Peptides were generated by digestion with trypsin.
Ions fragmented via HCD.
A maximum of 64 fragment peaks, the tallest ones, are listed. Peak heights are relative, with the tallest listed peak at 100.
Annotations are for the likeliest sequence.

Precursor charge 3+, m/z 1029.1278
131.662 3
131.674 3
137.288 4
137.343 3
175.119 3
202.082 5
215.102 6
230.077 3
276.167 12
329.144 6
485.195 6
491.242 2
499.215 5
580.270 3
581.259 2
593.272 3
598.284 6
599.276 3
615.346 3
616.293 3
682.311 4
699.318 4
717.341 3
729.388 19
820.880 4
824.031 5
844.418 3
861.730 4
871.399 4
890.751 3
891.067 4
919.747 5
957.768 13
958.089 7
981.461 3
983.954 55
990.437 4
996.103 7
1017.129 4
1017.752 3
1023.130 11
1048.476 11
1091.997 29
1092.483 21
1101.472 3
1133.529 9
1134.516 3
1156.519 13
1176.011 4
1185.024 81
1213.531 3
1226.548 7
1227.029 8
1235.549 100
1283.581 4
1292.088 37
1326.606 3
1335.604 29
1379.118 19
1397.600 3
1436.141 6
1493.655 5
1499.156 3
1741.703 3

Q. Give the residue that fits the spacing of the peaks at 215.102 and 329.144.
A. Here the gap is 114.042, a match for asparagine (N) with its residue mass of 114.043.

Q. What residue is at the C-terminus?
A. That is arginine (R).

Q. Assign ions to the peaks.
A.
- y1, 175.119
- y2, 276.167
- y5, 615.346
- y6, 729.388
- y7, 844.418
- y8(2+), 491.242
- y10(2+), 593.272
- y12, 1397.600
- y14(2+), 820.880
- y15(2+), 871.399
- y17(2+), 983.954
- y18(2+), 1048.476
- y19(2+), 1091.997
- y20(2+), 1156.519
- y21(2+), 1185.024
- y22(2+), 1235.549
- y23(2+), 1292.088
- y24(2+), 1335.604
- y25(2+), 1379.118
- y25(3+), 919.747
- y26(2+), 1436.141
- y26(3+), 957.768
- y27(2+), 1493.655
- y27(3+), 996.103
- b2, 215.102
- b3, 329.144
- b6, 616.293
- b7, 717.341
- b10, 990.437
- y21-H2O(2+), 1176.011
- y22-H2O(2+), 1226.548
- y23-NH3(2+), 1283.581
- b5-H2O, 485.195
- b6-H2O, 598.284
- b11-H2O, 1101.472
- prec-H2O(3+), 1023.130
- NS internal, 202.082
- DN internal, 230.077

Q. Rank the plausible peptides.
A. {"VDNSSLTGESEPQTRSPDCTHDNPLETR": "99%"}